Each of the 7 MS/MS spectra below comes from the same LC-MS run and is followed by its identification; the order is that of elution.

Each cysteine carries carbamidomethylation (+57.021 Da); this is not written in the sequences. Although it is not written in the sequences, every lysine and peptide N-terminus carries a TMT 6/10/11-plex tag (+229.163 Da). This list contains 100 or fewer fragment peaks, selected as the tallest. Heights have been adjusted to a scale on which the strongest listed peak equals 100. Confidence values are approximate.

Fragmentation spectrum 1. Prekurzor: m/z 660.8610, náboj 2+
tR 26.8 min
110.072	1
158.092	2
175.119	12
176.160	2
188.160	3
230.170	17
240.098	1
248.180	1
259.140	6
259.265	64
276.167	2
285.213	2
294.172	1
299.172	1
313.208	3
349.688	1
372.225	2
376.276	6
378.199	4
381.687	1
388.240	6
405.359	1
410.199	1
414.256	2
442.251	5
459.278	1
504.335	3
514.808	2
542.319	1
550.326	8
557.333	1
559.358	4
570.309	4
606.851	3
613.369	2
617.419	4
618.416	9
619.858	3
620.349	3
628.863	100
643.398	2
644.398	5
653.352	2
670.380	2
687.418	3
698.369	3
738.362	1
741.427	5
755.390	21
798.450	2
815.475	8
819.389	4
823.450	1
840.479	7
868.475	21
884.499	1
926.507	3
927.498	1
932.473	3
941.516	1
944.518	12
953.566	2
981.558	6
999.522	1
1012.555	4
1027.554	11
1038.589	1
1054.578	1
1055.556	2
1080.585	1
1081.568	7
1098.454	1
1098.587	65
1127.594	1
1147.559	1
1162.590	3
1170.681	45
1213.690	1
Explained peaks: 175.119 y1 +R, 276.167 y2 +T, 559.358 y5 +GLI, 687.418 y6 +Q, 815.475 y7 +Q, 944.518 y8 +E, 819.389 b5, 932.473 b6 +L, 158.092 y1-NH3, 259.140 y2-NH3, 372.225 y3-NH3, 798.450 y7-NH3, 926.507 y8-H2O, 927.498 y8-NH3, 442.251 b2-CH4SO, 570.309 b3-CH4SO, 698.369 b4-CH4SO, 755.390 b5-CH4SO, 868.475 b6-CH4SO, 981.558 b7-CH4SO, 1027.554 b7-H2O, 628.863 p-CH4SO^2+, 230.170 cleaved tag
Proposed sequence: M(+15.99)EQQGLITR (90%)

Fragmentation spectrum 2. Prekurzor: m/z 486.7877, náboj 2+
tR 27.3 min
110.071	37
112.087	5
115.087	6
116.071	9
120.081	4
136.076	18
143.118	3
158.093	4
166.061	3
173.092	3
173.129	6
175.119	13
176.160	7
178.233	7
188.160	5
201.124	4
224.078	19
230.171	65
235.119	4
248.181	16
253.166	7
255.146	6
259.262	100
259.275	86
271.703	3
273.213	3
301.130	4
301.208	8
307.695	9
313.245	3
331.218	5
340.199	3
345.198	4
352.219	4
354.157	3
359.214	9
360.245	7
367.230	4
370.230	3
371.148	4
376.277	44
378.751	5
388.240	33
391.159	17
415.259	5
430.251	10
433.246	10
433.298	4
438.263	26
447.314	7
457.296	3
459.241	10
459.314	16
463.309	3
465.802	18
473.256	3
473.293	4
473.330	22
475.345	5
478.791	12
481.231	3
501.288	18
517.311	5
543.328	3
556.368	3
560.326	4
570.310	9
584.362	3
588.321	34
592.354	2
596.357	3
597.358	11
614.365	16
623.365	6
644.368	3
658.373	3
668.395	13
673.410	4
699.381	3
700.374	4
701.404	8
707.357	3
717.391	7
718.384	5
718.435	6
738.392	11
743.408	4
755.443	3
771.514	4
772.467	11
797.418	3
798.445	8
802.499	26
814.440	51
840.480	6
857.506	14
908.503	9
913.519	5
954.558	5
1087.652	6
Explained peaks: 116.071 y1 +P, 543.328 y5, 614.365 y6 +A, 359.214 b1 +E, 430.251 b2 +A, 501.288 b3 +A, 588.321 b4 +S, 701.404 b5 +L, 857.506 b6 +R, 255.146 y2-NH3, 596.357 y6-H2O, 570.310 b4-H2O, 840.480 b6-NH3, 331.218 a1, 473.293 a3, 560.326 a4, 673.410 a5, 112.087 immonium R-NH3, 230.171 cleaved tag
Proposed sequence: EAASLRP (90%)

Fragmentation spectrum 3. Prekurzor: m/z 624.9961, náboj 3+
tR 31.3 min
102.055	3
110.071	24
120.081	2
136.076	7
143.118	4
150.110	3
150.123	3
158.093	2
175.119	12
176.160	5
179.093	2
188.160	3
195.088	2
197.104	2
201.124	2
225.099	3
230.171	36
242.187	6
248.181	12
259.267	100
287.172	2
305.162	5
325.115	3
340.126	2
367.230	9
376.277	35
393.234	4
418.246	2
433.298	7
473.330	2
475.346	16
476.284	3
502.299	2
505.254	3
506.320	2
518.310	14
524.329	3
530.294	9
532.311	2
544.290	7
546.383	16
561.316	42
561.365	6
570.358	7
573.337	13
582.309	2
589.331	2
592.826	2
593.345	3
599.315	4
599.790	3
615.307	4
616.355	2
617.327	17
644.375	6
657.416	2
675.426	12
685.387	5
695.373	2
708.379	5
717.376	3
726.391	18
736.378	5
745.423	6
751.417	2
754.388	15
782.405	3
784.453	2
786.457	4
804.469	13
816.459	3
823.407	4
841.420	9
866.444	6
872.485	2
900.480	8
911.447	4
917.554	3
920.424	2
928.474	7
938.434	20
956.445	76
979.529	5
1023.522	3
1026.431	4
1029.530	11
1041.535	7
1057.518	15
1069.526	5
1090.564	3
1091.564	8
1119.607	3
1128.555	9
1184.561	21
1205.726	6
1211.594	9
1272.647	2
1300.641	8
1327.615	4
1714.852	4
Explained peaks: 175.119 y1 +R, 476.284 y4 +TTV, 573.337 y5 +P, 287.172 y5^2+, 644.375 y6 +A, 745.423 y7 +T, 816.459 y8 +A, 928.474 b5, 1057.518 b6 +E, 1128.555 b7 +A, 615.307 b8^2+ +T, 1300.641 b9 +A, 158.093 y1-NH3, 532.311 b2-NH3, 695.373 b3-NH3, 782.405 b4-NH3, 911.447 b5-NH3, 1211.594 b8-H2O, 841.420 b13-NH3^2+, 900.480 a5, 1029.530 a6, 1272.647 a9, 102.055 immonium E, 136.076 immonium Y, 230.171 cleaved tag
Proposed sequence: RYYSEEATAPTTVR (90%)

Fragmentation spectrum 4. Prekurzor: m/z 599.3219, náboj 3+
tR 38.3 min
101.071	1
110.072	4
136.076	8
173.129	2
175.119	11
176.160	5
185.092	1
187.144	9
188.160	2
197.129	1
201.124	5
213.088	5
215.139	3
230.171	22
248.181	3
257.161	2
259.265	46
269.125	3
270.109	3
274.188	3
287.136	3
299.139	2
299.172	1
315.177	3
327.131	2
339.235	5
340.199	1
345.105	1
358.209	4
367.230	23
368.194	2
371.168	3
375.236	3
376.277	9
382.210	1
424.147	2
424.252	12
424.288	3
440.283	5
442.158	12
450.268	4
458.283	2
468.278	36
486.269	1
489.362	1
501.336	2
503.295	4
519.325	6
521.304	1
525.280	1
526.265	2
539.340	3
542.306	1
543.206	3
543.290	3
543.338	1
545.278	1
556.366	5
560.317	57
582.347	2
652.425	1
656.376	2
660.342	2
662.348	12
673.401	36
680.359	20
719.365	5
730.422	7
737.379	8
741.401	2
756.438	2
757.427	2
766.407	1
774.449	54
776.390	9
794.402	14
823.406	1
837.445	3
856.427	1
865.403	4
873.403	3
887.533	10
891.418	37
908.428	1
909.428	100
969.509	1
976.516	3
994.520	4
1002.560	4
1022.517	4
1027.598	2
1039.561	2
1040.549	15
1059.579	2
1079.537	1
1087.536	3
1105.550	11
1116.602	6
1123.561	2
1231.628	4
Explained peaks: 175.119 y1 +R, 274.188 y2 +V, 375.236 y3 +T, 503.295 y4 +Q, 560.317 y5 +G, 673.401 y6 +I, 774.449 y7 +T, 887.533 y8 +I, 1002.560 y9 +D, 1059.579 y10 +G, 1116.602 y11 +G, 1231.628 y12 +D, 367.230 b1 +H, 468.278 b2 +T, 680.359 b4 +PD, 737.379 b5 +G, 794.402 b6 +G, 909.428 b7 +D, 1022.517 b8 +I, 1123.561 b9 +T, 257.161 y2-NH3, 358.209 y3-NH3, 486.269 y4-NH3, 542.306 y5-H2O, 543.290 y5-NH3, 656.376 y6-NH3, 756.438 y7-H2O, 757.427 y7-NH3, 450.268 b2-H2O, 662.348 b4-H2O, 719.365 b5-H2O, 776.390 b6-H2O, 891.418 b7-H2O, 1105.550 b9-H2O, 339.235 a1, 440.283 a2, 766.407 a6, 994.520 a8, 173.129 internal-TV-CO, 185.092 internal-PD-CO, 187.144 internal-IT-CO, 197.129 internal-IT-H2O, 201.124 internal-TV, 213.088 internal-PD, 215.139 internal-IT, 269.125 internal-GQT-H2O, 270.109 internal-PDG, 287.136 internal-GQT, 299.172 internal-IGQ, 327.131 internal-PDGG, 345.105 internal-DGGD, 442.158 internal-PDGGD, 101.071 immonium Q, 110.072 immonium H, 230.171 cleaved tag
Proposed sequence: HTPDGGDITIGQTVR (99%)

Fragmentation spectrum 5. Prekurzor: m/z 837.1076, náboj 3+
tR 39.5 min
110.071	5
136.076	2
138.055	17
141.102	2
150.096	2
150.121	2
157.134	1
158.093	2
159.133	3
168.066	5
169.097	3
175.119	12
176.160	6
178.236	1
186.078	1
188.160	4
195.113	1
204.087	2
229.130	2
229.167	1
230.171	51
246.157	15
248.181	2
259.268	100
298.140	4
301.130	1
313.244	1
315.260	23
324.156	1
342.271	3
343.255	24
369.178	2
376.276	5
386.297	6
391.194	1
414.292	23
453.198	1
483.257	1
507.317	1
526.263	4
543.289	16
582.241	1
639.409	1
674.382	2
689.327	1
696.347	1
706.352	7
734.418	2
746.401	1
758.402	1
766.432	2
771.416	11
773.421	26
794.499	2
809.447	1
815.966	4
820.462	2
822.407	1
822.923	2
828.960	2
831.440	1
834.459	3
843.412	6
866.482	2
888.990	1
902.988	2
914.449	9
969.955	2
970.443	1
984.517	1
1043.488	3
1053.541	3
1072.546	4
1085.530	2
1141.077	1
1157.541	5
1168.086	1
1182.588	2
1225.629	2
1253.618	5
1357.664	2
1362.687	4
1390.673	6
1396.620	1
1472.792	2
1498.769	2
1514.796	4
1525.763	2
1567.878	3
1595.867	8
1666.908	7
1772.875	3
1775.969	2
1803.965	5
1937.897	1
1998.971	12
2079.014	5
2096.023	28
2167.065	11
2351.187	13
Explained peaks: 175.119 y1 +R, 246.157 y2 +A, 543.289 y5 +PAE, 706.352 y6 +Y, 843.412 y7 +H, 914.449 y8 +A, 1043.488 y9 +E, 1157.541 y10 +N, 1514.796 y11 +K, 1772.875 y13 +EE, 1998.971 y15 +PE, 2096.023 y16 +P, 2167.065 y17 +A, 343.255 b1 +I, 414.292 b2 +A, 866.482 b6, 1595.867 b10, 1666.908 b11 +A, 1803.965 b12 +H, 158.093 y1-NH3, 229.130 y2-NH3, 526.263 y5-NH3, 689.327 y6-NH3, 2079.014 y16-NH3, 315.260 a1, 386.297 a2, 1567.878 a10, 1775.969 a12, 831.440 p-NH3^3+, 141.102 internal-AP-CO, 169.097 internal-AP, 195.113 internal-PP, 298.140 internal-PAE, 301.130 internal-HY, 324.156 internal-PPE, 369.178 internal-PAEA, 453.198 internal-PPEE, 582.241 internal-PPEEE, 110.071 immonium H, 136.076 immonium Y, 230.171 cleaved tag
Proposed sequence: IAPPEEEKNEAHYPAEAR (99%)

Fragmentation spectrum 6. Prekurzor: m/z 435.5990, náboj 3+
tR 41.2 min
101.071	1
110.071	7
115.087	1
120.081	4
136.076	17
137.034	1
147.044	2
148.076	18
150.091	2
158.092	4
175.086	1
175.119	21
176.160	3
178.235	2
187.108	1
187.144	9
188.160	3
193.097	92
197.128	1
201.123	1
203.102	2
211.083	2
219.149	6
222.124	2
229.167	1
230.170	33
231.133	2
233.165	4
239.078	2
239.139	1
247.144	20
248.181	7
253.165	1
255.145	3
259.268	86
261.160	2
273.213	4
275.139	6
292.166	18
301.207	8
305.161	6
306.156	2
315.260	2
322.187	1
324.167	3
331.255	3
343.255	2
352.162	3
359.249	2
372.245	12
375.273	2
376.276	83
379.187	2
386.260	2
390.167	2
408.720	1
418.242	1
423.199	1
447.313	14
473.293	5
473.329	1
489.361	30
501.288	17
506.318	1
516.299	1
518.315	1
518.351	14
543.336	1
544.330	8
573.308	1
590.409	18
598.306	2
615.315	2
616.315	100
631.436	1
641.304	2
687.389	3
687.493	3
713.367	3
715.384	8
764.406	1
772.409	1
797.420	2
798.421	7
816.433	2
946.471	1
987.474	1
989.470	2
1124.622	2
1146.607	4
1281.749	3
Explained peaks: 376.276 y1 +K, 489.361 y2 +I, 590.409 y3 +T, 301.207 b1 +A, 372.245 b2 +A, 501.288 b3 +E, 616.315 b4 +D, 715.384 b5 +V, 816.433 b6 +T, 359.249 y1-NH3, 598.306 b4-H2O, 798.421 b6-H2O, 273.213 a1, 473.293 a3, 687.389 a5, 230.170 cleaved tag
Proposed sequence: AAEDVTIK (99%)

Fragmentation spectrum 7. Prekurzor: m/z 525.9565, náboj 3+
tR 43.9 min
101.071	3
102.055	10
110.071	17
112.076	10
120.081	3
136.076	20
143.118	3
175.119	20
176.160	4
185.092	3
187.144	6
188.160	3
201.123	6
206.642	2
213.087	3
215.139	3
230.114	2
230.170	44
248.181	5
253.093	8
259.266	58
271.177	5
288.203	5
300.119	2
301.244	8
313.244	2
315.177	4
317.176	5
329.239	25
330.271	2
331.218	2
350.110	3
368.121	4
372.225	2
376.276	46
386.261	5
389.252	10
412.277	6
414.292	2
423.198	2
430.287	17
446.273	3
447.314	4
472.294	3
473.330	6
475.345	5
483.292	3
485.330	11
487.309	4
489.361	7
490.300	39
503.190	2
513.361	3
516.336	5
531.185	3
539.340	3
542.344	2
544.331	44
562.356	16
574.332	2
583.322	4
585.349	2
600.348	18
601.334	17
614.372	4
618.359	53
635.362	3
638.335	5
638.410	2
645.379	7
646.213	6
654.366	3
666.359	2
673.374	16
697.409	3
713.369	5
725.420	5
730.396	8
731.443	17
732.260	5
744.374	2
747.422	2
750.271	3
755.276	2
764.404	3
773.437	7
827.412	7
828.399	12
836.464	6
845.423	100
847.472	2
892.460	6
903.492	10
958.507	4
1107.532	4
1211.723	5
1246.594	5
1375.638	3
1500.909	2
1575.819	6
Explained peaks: 175.119 y1 +R, 288.203 y2 +L, 389.252 y3 +T, 490.300 y4 +T, 618.359 y5 +Q, 731.443 y6 +I, 903.492 y8 +GD, 329.239 b1 +V, 430.287 b2 +T, 544.331 b3 +N, 673.374 b4 +E, 730.396 b5 +G, 845.423 b6 +D, 958.507 b7 +I, 271.177 y2-NH3, 372.225 y3-NH3, 472.294 y4-H2O, 600.348 y5-H2O, 601.334 y5-NH3, 412.277 b2-H2O, 713.369 b5-NH3, 827.412 b6-H2O, 828.399 b6-NH3, 301.244 a1, 516.336 a3, 645.379 a4, 187.144 internal-TL-CO, 215.139 internal-TL, 230.114 internal-QT, 101.071 immonium Q, 102.055 immonium E, 230.170 cleaved tag
Proposed sequence: VTNEGDIQTTLR (99%)

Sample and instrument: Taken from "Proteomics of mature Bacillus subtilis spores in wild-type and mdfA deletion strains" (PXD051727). The biological material was derived from Bacillus subtilis PY79. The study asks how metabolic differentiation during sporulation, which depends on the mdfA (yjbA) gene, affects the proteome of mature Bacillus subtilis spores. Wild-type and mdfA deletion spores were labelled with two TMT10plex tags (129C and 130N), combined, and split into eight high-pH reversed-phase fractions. Sample conditions: strain: PY79; material: mature spores; extract: high pH reversed-phase peptide fraction; fraction: 2. Peptides were generated by digestion with trypsin. Spectra from Orbitrap Fusion.